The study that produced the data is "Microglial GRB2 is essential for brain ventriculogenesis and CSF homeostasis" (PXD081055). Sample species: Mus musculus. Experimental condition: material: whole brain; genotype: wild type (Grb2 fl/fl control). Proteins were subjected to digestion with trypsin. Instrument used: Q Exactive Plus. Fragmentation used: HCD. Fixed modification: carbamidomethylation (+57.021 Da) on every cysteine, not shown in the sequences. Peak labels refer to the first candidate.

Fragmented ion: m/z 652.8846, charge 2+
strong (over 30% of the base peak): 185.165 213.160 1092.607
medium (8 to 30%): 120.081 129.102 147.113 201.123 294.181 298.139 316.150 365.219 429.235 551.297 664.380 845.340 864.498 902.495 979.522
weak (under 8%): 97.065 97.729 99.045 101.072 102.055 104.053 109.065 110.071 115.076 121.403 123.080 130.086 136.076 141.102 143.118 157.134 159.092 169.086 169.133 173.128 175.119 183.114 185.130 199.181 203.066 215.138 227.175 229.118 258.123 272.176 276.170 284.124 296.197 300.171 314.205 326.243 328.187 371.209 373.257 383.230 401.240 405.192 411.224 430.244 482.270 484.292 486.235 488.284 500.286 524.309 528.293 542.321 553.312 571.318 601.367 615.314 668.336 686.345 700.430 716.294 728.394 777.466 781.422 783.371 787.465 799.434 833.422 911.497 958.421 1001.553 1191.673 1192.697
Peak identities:
m/z 147.113: y1
m/z 294.181: y2
m/z 365.219: y3
m/z 551.297: y4
m/z 664.380: y5
m/z 777.466: y6
m/z 864.498: y7
m/z 979.522: y8
m/z 1092.607: y9
m/z 1191.673: y10
m/z 213.160: b2
m/z 326.243: b3
m/z 129.102: y1-H2O
m/z 130.086: y1-NH3
m/z 276.170: y2-H2O
m/z 185.165: a2
m/z 173.128: int(SI-CO)
m/z 183.114: int(SI-H2O)
m/z 199.181: int(II-CO)
m/z 201.123: int(SI)
m/z 203.066: int(DS)
m/z 227.175: int(II)
m/z 229.118: int(LD)
m/z 258.123: int(WA)
m/z 272.176: int(IW-CO)
m/z 296.197: int(SII-H2O)
m/z 298.139: int(LDS-H2O)
m/z 300.171: int(IW)
m/z 314.205: int(SII)
m/z 316.150: int(LDS)
m/z 328.187: int(VLD)
m/z 371.209: int(IWA)
m/z 405.192: int(WAF)
m/z 429.235: int(LDSI)
m/z 484.292: int(IIWA)
m/z 500.286: int(SIIW)
m/z 120.081: immonium F
m/z 159.092: immonium W
Matches:
  LVLDSIIWAFK, probability 99%
Error: +0.5 ppm
Explained intensity: 72%
Backbone bonds with an ion: 10 of 10
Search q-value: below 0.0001
Stretches of unproven order: none
Another precursor seems to contribute: GHYTEGAELVDSVLDVVR, charge 3, m/z 653.66; its peaks: y1 175.119, y3 373.257, y4 488.284, y5 601.367, y6 700.430, b7 716.294, y7 787.465, b8 845.340, y8 902.495, b9 958.421